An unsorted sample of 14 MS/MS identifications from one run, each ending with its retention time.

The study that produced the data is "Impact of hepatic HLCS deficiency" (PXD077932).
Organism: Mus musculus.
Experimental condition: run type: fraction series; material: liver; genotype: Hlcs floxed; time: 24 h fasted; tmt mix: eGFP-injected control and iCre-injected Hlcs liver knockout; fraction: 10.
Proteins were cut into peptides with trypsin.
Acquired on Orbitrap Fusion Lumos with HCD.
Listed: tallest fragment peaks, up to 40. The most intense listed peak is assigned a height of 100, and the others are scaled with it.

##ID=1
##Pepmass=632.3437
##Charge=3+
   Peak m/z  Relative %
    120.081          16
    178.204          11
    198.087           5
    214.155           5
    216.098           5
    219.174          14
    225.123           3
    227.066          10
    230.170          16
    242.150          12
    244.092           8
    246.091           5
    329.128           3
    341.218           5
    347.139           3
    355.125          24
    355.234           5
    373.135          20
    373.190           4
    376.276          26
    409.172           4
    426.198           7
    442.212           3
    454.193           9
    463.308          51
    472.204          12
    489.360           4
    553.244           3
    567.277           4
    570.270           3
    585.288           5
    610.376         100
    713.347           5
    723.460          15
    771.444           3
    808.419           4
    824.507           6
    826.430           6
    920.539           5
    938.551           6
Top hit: EDQVIQLMNTIFSK(tmt) [confident]
Fragment annotation: 120.081 [F immonium]; 198.087 [internal NT-H2O]; 214.155 [internal IQ-CO]; 216.098 [internal NT]; 227.066 [b2-H2O]; 230.170 [whole tag]; 242.150 [internal IQ]; 244.092 [internal DQ]; 246.091 [internal MN]; 329.128 [internal MNT-H2O]; 341.218 [internal QVI]; 347.139 [internal MNT]; 355.125 [b3-H2O]; 355.234 [internal IQL]; 373.135 [b3]; 373.190 [internal QLM]; 376.276 [y1]; 454.193 [b4-H2O]; 463.308 [y2]; 472.204 [b4]; 567.277 [b5-H2O]; 585.288 [b5]; 610.376 [y3]; 713.347 [b6]; 723.460 [y4]; 808.419 [b7-H2O]; 824.507 [y5]; 826.430 [b7]; 920.539 [y6-H2O]; 938.551 [y6]
RT (min): 79.3

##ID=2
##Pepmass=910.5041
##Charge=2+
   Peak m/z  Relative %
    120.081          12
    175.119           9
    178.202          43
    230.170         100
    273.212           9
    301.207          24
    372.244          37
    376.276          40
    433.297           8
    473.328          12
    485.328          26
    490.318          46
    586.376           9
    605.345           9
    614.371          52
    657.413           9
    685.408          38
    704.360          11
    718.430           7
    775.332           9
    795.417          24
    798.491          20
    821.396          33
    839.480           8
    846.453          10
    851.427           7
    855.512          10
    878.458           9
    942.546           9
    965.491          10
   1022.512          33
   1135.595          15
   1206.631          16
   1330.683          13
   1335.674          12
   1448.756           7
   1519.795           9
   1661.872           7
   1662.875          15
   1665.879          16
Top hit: (tmt)-AALEALGSC(cam)LN(deam)NK(tmt) [confident]
Fragment annotation: 230.170 [whole tag]; 273.212 [a1]; 301.207 [b1]; 372.244 [b2]; 376.276 [y1]; 485.328 [b3]; 490.318 [y2]; 586.376 [a4]; 605.345 [y3]; 614.371 [b4]; 657.413 [a5]; 685.408 [b5]; 718.430 [y4]; 798.491 [b6]; 855.512 [b7]; 878.458 [y5]; 942.546 [b8]; 965.491 [y6]; 1022.512 [y7]; 1135.595 [y8]; 1206.631 [y9]; 1330.683 [b11]; 1335.674 [y10]; 1448.756 [y11]; 1519.795 [y12]
RT (min): 63.8

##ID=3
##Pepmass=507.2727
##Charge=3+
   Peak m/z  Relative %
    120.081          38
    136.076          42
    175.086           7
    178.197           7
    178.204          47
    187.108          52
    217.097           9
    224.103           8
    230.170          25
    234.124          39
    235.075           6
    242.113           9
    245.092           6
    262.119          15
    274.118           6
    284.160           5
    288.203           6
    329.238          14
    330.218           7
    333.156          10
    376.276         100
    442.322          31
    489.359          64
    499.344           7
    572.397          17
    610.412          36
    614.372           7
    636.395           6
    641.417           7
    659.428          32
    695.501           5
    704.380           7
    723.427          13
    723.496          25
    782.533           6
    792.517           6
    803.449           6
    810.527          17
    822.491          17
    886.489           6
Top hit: NFATSLYSM(ox)IK(tmt) [confident]
Fragment annotation: 120.081 [F immonium]; 136.076 [Y immonium]; 230.170 [whole tag]; 234.124 [a2]; 235.075 [internal SM(ox)]; 245.092 [b2-NH3]; 262.119 [b2]; 333.156 [b3]; 376.276 [y1]; 489.359 [y2]; 572.397 [y3-CH4SO]; 636.395 [y3]; 659.428 [y4-CH4SO]; 723.427 [y4]; 822.491 [y5-CH4SO]; 886.489 [y5]
RT (min): 63.9

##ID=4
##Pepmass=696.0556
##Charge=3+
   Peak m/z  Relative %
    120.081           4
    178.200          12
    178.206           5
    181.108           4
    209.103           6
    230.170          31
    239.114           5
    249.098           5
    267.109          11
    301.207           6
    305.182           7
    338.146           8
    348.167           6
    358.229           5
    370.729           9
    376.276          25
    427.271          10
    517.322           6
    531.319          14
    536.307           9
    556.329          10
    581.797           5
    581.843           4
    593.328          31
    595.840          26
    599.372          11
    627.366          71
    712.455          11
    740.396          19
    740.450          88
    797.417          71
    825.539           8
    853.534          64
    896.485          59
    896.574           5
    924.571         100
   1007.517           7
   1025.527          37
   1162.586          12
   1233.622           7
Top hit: (tmt)-AGPTALLAHEVGFGC(cam)K(tmt) [confident]
Fragment annotation: 120.081 [F immonium]; 181.108 [internal AH-CO]; 209.103 [internal AH]; 230.170 [whole tag]; 239.114 [internal HE-CO]; 249.098 [internal HE-H2O]; 267.109 [internal HE]; 301.207 [b1]; 338.146 [internal AHE]; 358.229 [b2]; 376.276 [y1]; 531.319 [b9 2+]; 536.307 [y2]; 556.329 [b4]; 581.797 [y8 2+]; 593.328 [y3]; 595.840 [b10 2+]; 599.372 [a5]; 627.366 [b5]; 712.455 [a6]; 740.396 [y4]; 740.450 [b6]; 797.417 [y5]; 825.539 [a7]; 853.534 [b7]; 896.485 [y6]; 896.574 [a8]; 924.571 [b8]; 1007.517 [y7-H2O]; 1025.527 [y7]; 1162.586 [y8]; 1233.622 [y9]
RT (min): 62.3

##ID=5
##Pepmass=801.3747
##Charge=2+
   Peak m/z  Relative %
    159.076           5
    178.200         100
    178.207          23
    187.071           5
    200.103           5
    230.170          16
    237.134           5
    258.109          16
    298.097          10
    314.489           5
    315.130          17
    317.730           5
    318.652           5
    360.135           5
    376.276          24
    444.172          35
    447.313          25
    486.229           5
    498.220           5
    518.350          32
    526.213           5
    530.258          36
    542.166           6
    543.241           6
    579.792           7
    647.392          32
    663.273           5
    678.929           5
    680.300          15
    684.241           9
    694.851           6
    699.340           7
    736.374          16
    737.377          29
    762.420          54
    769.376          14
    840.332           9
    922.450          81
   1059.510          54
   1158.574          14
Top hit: DAQEVHC(cam)DEAAK(tmt) [confident]
Fragment annotation: 159.076 [a2]; 187.071 [b2]; 200.103 [internal AQ]; 230.170 [whole tag]; 237.134 [internal VH]; 258.109 [internal QE]; 298.097 [internal HC(cam)]; 315.130 [b3]; 376.276 [y1]; 444.172 [b4]; 447.313 [y2]; 518.350 [y3]; 526.213 [b5-NH3]; 530.258 [y7 2+]; 542.166 [internal HC(cam)DE]; 543.241 [b5]; 579.792 [y8 2+]; 647.392 [y4]; 663.273 [b6-NH3]; 680.300 [b6]; 699.340 [y10-H2O 2+]; 762.420 [y5]; 840.332 [b7]; 922.450 [y6]; 1059.510 [y7]; 1158.574 [y8]
RT (min): 18.3

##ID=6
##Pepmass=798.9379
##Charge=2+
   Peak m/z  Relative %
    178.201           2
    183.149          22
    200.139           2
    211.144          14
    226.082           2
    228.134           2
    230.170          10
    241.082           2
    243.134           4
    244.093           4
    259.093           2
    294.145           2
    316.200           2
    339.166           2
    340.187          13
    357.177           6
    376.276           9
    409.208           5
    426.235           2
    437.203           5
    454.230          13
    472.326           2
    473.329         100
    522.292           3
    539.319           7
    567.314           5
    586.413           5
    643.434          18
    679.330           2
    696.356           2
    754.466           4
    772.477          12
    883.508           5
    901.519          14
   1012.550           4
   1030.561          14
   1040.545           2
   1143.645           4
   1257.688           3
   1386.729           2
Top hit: PLENLEEEGLPK(tmt) [confident]
Fragment annotation: 183.149 [a2]; 200.139 [internal NL-CO]; 211.144 [b2]; 226.082 [internal EN-H2O]; 228.134 [internal NL]; 230.170 [whole tag]; 241.082 [internal EE-H2O]; 243.134 [internal LE]; 244.093 [internal EN]; 259.093 [internal EE]; 339.166 [internal LEN-H2O]; 340.187 [b3]; 357.177 [internal LEN]; 376.276 [y1]; 426.235 [a4]; 437.203 [b4-NH3]; 454.230 [b4]; 473.329 [y2]; 539.319 [a5]; 567.314 [b5]; 586.413 [y3]; 643.434 [y4]; 679.330 [b6-NH3]; 696.356 [b6]; 754.466 [y5-H2O]; 772.477 [y5]; 883.508 [y6-H2O]; 901.519 [y6]; 1012.550 [y7-H2O]; 1030.561 [y7]; 1143.645 [y8]; 1257.688 [y9]; 1386.729 [y10]
RT (min): 55.0

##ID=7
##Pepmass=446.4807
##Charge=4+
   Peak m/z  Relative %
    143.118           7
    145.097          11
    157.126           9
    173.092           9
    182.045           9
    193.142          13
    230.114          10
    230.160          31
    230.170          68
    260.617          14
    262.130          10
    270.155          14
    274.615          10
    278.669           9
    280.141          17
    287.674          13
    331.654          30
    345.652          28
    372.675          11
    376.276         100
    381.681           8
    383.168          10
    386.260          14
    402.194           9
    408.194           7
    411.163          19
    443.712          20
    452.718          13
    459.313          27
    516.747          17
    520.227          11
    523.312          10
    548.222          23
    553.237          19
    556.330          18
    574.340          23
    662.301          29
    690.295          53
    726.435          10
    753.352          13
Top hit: AAHSEGHITAGLDM(ox)K(tmt) [confident]
Fragment annotation: 230.114 [internal TAG]; 230.170 [whole tag]; 262.130 [b3-H2O]; 280.141 [b3]; 345.652 [b7 2+]; 376.276 [y1]; 402.194 [b8 2+]; 411.163 [internal HSEG]; 443.712 [b9-H2O 2+]; 452.718 [b9 2+]; 459.313 [y2-CH4SO]; 516.747 [b11 2+]; 523.312 [y2]; 553.237 [b6]; 574.340 [y3-CH4SO]; 662.301 [a7]; 690.295 [b7]
RT (min): 26.6

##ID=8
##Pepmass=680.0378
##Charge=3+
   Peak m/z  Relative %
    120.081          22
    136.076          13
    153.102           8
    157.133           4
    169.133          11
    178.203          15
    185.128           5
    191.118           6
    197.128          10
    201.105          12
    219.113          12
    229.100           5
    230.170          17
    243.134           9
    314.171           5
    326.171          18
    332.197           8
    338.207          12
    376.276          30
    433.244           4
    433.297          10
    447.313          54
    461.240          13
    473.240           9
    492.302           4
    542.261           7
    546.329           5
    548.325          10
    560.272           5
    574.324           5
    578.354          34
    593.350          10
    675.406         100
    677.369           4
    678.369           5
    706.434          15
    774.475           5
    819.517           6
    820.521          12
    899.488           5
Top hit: FALEIPVEFSMVPMAK(tmt) [confident]
Fragment annotation: 120.081 [F immonium]; 157.133 [internal AL-CO]; 169.133 [internal PV-CO]; 185.128 [internal AL]; 191.118 [a2]; 197.128 [internal PV]; 201.105 [internal PM-CO]; 219.113 [b2]; 229.100 [internal PM]; 230.170 [whole tag]; 243.134 [internal LE]; 314.171 [internal ALE]; 326.171 [internal PVE]; 332.197 [b3]; 338.207 [y4 2+]; 376.276 [y1]; 433.244 [a4]; 447.313 [y2]; 461.240 [b4]; 473.240 [internal PVEF]; 546.329 [a5]; 560.272 [internal PVEFS]; 574.324 [b5]; 578.354 [y3]; 675.406 [y4]; 774.475 [y5]; 899.488 [b8]
RT (min): 77.4

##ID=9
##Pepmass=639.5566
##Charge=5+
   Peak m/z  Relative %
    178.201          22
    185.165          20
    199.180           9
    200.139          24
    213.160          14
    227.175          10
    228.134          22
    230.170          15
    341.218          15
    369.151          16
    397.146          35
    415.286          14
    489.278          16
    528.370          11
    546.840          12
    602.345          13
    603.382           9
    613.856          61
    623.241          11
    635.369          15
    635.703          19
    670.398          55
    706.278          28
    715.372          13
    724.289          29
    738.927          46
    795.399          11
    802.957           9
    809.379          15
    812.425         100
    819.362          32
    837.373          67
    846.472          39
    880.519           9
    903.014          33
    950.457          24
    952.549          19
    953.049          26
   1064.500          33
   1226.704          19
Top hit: DSGHPETLINLIVLSQHLGK(tmt)PPEVTNR [confident]
Fragment annotation: 185.165 [internal IV-CO]; 199.180 [internal LI-CO]; 200.139 [internal IN-CO]; 213.160 [internal IV]; 227.175 [internal LI]; 228.134 [internal IN]; 230.170 [whole tag]; 341.218 [internal LIN]; 369.151 [a4]; 397.146 [b4]; 415.286 [internal GK(tmt)]; 489.278 [y4]; 528.370 [internal LGK(tmt)]; 602.345 [y14 3+]; 613.856 [y9 2+]; 623.241 [b6]; 635.369 [y15 3+]; 635.703 [y15 3+ 13C]; 670.398 [y10 2+]; 706.278 [b7-H2O]; 715.372 [y6]; 724.289 [b7]; 738.927 [y11 2+]; 795.399 [y7-NH3]; 802.957 [y12 2+]; 809.379 [a8]; 812.425 [y7]; 819.362 [b8-H2O]; 837.373 [b8]; 846.472 [y13 2+]; 903.014 [y14 2+]; 950.457 [b9]; 952.549 [y15 2+]; 953.049 [y15 2+ 13C]; 1064.500 [b10]; 1226.704 [y9]
RT (min): 69.1

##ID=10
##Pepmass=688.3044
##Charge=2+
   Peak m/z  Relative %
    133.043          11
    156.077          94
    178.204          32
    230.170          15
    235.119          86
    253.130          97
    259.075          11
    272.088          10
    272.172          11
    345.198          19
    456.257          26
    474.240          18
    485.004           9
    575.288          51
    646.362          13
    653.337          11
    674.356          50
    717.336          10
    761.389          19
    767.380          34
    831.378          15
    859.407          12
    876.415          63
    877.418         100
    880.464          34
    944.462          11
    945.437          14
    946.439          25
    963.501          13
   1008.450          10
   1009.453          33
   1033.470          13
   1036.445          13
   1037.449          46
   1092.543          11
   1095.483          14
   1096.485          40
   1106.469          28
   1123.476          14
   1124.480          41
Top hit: (tmt)-DETVSDC(cam)SPH [confident]
Fragment annotation: 133.043 [C(cam) immonium]; 156.077 [y1]; 230.170 [whole tag]; 235.119 [y2-H2O]; 253.130 [y2]; 345.198 [b1]; 474.240 [b2]; 575.288 [b3]; 646.362 [a4]; 674.356 [b4]; 761.389 [b5]; 876.415 [b6]; 1008.450 [a7]; 1036.445 [b7]; 1095.483 [a8]; 1123.476 [b8]
RT (min): 22.6

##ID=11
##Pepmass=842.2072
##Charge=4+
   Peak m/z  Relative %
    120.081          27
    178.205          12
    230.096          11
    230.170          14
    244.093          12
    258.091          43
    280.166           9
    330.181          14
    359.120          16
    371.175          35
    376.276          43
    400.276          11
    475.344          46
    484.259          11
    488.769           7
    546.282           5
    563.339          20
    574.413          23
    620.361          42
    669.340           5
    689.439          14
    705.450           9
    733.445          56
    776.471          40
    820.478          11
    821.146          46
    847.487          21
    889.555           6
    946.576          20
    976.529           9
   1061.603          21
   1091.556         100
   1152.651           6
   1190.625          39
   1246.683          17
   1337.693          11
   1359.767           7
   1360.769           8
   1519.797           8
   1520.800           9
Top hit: (tmt)-GLYGINEDVFLSVPC(cam)ILGQN(deam)GISDVVK(tmt) [confident]
Fragment annotation: 120.081 [F immonium]; 230.096 [internal PC(cam)-CO]; 230.170 [whole tag]; 244.093 [internal NE]; 258.091 [internal PC(cam)]; 359.120 [internal NED]; 371.175 [internal PC(cam)I]; 376.276 [y1]; 400.276 [b2]; 475.344 [y2]; 484.259 [internal PC(cam)IL]; 563.339 [b3]; 574.413 [y3]; 620.361 [b4]; 669.340 [internal PC(cam)ILGQ]; 689.439 [y4]; 705.450 [a5]; 733.445 [b5]; 776.471 [y5]; 847.487 [b6]; 889.555 [y6]; 946.576 [y7]; 976.529 [b7]; 1061.603 [y8]; 1091.556 [b8]; 1190.625 [b9]; 1246.683 [y10]; 1337.693 [b10]; 1359.767 [y11]; 1360.769 [y11 13C]; 1519.797 [b12-H2O]; 1520.800 [b12-H2O 13C]
RT (min): 81.2

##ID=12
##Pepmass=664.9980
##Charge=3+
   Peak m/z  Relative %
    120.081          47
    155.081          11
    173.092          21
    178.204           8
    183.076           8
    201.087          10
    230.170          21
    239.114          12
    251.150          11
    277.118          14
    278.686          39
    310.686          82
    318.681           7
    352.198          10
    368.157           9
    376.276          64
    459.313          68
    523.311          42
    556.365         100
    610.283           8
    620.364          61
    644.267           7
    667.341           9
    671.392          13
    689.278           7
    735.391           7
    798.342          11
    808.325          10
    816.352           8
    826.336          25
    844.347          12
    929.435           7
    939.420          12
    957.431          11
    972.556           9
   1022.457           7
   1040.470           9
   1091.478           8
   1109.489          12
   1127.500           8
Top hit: EAFEETHLTSLDPM(ox)K(tmt) [confident]
Fragment annotation: 120.081 [F immonium]; 173.092 [a2]; 183.076 [b2-H2O]; 201.087 [b2]; 230.170 [whole tag]; 239.114 [internal TH]; 251.150 [internal HL]; 277.118 [internal FE]; 278.686 [y3-CH4SO 2+]; 310.686 [y3 2+]; 352.198 [internal THL]; 368.157 [internal ETH]; 376.276 [y1]; 459.313 [y2-CH4SO]; 523.311 [y2]; 556.365 [y3-CH4SO]; 620.364 [y3]; 671.392 [y4-CH4SO]; 689.278 [b6-H2O]; 735.391 [y4]; 816.352 [a7]; 826.336 [b7-H2O]; 844.347 [b7]; 929.435 [a8]; 939.420 [b8-H2O]; 957.431 [b8]; 972.556 [y7-CH4SO]; 1040.470 [b9-H2O]; 1127.500 [b10-H2O]
RT (min): 52.9

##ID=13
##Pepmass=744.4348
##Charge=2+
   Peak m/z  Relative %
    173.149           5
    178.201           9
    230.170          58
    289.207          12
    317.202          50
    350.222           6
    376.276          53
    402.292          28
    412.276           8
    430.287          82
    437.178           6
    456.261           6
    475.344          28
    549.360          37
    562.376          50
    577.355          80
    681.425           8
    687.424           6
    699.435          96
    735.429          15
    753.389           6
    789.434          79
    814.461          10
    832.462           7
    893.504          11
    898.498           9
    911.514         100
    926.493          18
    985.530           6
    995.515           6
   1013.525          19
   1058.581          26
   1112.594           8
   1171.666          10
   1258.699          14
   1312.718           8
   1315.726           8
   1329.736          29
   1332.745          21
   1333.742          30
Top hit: (tmt)-SLFPDHSVK(tmt) [confident]
Fragment annotation: 230.170 [whole tag]; 289.207 [a1]; 317.202 [b1]; 350.222 [y4 2+]; 376.276 [y1]; 402.292 [a2]; 412.276 [b2-H2O]; 430.287 [b2]; 437.178 [internal PDHS]; 456.261 [y6 2+]; 475.344 [y2]; 549.360 [a3]; 562.376 [y3]; 577.355 [b3]; 681.425 [y4-H2O]; 699.435 [y4]; 735.429 [parent-H2O 2+]; 789.434 [b5]; 814.461 [y5]; 893.504 [y6-H2O]; 898.498 [a6]; 911.514 [y6]; 926.493 [b6]; 985.530 [a7]; 995.515 [b7-H2O]; 1013.525 [b7]; 1058.581 [y7]; 1112.594 [b8]; 1171.666 [y8]
RT (min): 49.8

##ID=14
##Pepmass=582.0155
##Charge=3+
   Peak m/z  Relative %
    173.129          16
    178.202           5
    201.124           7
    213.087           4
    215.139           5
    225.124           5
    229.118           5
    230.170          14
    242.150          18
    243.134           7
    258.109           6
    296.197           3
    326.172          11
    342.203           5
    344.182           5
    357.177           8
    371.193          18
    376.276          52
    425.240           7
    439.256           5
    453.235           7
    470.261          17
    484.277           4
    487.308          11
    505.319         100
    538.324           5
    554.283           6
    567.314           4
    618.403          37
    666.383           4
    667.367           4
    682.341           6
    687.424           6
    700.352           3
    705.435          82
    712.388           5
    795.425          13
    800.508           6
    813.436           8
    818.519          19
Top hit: LQEVIETLLSLEK(tmt) [confident]
Fragment annotation: 173.129 [internal LS-CO]; 201.124 [internal LS]; 215.139 [internal TL]; 225.124 [b2-NH3]; 229.118 [internal EV]; 230.170 [whole tag]; 242.150 [b2]; 243.134 [internal IE]; 258.109 [internal QE]; 326.172 [internal IET-H2O]; 342.203 [internal EVI]; 344.182 [internal IET]; 357.177 [internal QEV]; 371.193 [b3]; 376.276 [y1]; 453.235 [b4-NH3]; 470.261 [b4]; 487.308 [y2-H2O]; 505.319 [y2]; 618.403 [y3]; 687.424 [y10 2+]; 705.435 [y4]; 712.388 [b6]; 795.425 [b7-H2O]; 800.508 [y5-H2O]; 813.436 [b7]; 818.519 [y5]
RT (min): 75.5